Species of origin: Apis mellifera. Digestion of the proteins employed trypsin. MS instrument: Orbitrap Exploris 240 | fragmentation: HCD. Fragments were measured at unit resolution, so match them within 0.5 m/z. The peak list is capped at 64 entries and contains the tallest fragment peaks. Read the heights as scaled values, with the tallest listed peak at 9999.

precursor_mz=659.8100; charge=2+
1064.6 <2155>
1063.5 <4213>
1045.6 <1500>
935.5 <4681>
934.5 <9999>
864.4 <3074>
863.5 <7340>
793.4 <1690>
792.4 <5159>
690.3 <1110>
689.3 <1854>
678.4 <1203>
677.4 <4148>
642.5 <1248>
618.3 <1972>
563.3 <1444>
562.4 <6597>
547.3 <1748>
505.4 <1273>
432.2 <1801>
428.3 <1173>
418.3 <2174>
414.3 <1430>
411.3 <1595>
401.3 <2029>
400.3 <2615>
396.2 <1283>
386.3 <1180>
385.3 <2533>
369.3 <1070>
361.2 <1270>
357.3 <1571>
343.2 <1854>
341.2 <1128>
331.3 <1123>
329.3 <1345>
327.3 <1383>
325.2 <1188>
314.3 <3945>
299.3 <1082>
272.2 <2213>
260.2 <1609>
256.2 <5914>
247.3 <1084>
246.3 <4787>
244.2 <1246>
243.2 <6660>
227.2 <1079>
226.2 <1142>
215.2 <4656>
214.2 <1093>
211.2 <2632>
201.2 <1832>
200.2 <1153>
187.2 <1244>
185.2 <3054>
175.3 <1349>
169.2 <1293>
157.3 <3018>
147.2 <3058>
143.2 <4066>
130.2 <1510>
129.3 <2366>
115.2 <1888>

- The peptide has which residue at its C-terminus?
  K, that is, lysine.

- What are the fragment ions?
  147.2 is y1, 246.3 is y2, 361.2 is y3, 418.3 is y4, 505.4 is y5, 562.4 is y6, 677.4 is y7, 792.4 is y8, 863.5 is y9, 934.5 is y10, 1063.5 is y11, 143.2 is b2, 256.2 is b3, 385.3 is b4, 642.5 is b7, 129.3 is y1-H2O, 343.2 is y3-H2O, 400.3 is y4-H2O, 115.2 is a2, 357.3 is a4, 428.3 is a5, 563.3 is y6 M+1, 678.4 is y7 M+1, 793.4 is y8 M+1, 864.4 is y9 M+1, 935.5 is y10 M+1, 1064.6 is y11 M+1

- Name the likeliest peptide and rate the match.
    AALEAADDGSGDVK - 99%

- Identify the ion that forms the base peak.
  At m/z 934.5 the ion is y10, which denotes the last 10 residues (AADDGSGDVK), charge 1+.

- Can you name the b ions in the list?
  b2, b3, b4 and b7.

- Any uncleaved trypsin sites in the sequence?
  None.

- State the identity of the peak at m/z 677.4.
  Assignment for m/z 677.4: y7, i.e. the last 7 residues (DGSGDVK), charge 1+.